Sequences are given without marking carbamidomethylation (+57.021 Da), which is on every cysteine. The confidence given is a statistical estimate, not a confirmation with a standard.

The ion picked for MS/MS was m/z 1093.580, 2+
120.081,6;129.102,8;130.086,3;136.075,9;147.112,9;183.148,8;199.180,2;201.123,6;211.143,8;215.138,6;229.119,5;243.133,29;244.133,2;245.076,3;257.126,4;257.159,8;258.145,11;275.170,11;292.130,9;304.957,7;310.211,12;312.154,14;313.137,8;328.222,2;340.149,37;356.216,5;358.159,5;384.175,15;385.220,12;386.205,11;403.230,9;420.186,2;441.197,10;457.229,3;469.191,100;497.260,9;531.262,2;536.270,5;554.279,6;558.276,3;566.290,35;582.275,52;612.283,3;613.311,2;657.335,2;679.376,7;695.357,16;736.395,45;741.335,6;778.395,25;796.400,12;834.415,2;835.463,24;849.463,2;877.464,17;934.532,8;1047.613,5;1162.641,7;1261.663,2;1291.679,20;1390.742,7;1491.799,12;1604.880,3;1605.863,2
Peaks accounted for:
mz,ion
147.112,y1 +K
275.170,y2 +Q
403.230,y3 +Q
566.290,y4 +Y
679.376,y5 +I
736.395,y6 +G
835.463,y7 +V
934.532,y8 +V
1047.613,y9 +L
1162.641,y10 +D
1291.679,y11 +E
1390.742,y12 +V
1491.799,y13 +T
1604.880,y14 +L
340.149,b3 +[Gln->pyro-Glu]-QDL
469.191,b4 +E
582.275,b5 +L
695.357,b6 +L
796.400,b7 +T
129.102,y1-H2O
130.086,y1-NH3
257.159,y2-H2O
258.145,y2-NH3
385.220,y3-H2O
386.205,y3-NH3
778.395,b7-H2O
877.464,b8-H2O
312.154,a3
441.197,a4
554.279,a5
201.123,internal-TV
215.138,internal-LT
229.119,internal-DL
243.133,internal-LE
245.076,internal-ED
292.130,internal-YQ
310.211,internal-LLT-H2O
328.222,internal-LLT
356.216,internal-LEL
358.159,internal-DLE
420.186,internal-YQQ
457.229,internal-VEDL
136.075,imm. Y
First choice: [Gln->pyro-Glu]-QDLELLTVEDLVVGIYQQK
Match confidence: 99%
Theoretical neutral mass: 2185.1518 Da | Share of listed intensity explained: 87% | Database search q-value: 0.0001 | From protein: Protein maelstrom homolog (Mael, Q8BVN9) | Location: 238-256 | Neutral mass: 2185.145 Da | Order not fixed by the main ion series: Q1-L3

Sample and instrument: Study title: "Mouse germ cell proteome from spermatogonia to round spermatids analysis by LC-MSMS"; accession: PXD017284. Taxon: Mus musculus. Sample conditions: material: male germ cells; fraction: fraction 2. The proteins underwent trypsin digestion. The instrument in this experiment was Q Exactive HF; ions were fragmented by HCD.